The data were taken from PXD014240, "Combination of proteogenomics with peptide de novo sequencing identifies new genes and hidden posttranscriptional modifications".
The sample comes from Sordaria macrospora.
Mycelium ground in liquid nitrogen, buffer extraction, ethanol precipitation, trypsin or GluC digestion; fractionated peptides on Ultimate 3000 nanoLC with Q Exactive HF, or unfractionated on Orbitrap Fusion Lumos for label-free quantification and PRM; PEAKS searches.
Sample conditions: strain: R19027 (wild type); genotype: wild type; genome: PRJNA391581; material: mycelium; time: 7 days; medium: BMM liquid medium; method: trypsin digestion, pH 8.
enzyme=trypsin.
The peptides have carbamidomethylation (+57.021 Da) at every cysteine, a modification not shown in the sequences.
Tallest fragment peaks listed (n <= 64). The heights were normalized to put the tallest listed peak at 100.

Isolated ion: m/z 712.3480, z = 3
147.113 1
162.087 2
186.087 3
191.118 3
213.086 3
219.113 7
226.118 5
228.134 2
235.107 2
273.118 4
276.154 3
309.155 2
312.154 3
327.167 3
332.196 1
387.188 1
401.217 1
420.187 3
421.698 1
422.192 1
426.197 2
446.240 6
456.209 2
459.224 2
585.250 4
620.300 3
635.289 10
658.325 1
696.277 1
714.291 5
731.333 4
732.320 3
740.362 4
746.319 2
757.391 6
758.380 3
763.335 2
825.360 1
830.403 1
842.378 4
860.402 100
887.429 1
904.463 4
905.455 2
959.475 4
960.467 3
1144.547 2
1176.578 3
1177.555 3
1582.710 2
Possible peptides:
- FALNPDVFSGQVPQTEEEK | confident
Molecular formula: C95H143N23O33
Calculated monoisotopic mass: 2134.0219 Da
Intensity explained: 88%
Bonds covered: 13 of 18
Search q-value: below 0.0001
Source protein: Clustered mitochondria protein homolog (CLU1, A0A8S8ZTN5)
Protein's organism: Sordaria macrospora
Measured neutral mass: 2134.022 Da
Assigned peaks:
| m/z | ion |
|---|---|
| 147.113 | y1 |
| 186.087 | int(GQ) |
| 191.118 | a2 |
| 213.086 | int(PD) |
| 219.113 | b2 |
| 226.118 | int(PQ) |
| 228.134 | int(LN) |
| 235.107 | int(FS) |
| 273.118 | int(SGQ) |
| 276.154 | y2 |
| 309.155 | int(PQT-H2O) |
| 312.154 | int(PDV) |
| 327.167 | int(PQT) |
| 332.196 | b3 |
| 387.188 | y3-H2O |
| 420.187 | int(FSGQ) |
| 421.698 | y7-H2O²⁺ |
| 422.192 | y7-NH3²⁺ |
| 426.197 | int(NPDV) |
| 446.240 | b4 |
| 456.209 | int(PQTE) |
| 459.224 | int(PDVF) |
| 585.250 | int(PQTEE) |
| 635.289 | y5 |
| 658.325 | b6 |
| 714.291 | int(PQTEEE) |
| 740.362 | b7-NH3 |
| 746.319 | y6-NH3 |
| 757.391 | b7 |
| 763.335 | y6 |
| 842.378 | y7-H2O |
| 860.402 | y7 |
| 887.429 | b8-NH3 |
| 904.463 | b8 |
| 959.475 | y8 |
| 1144.547 | y10 |
| 1176.578 | b11 |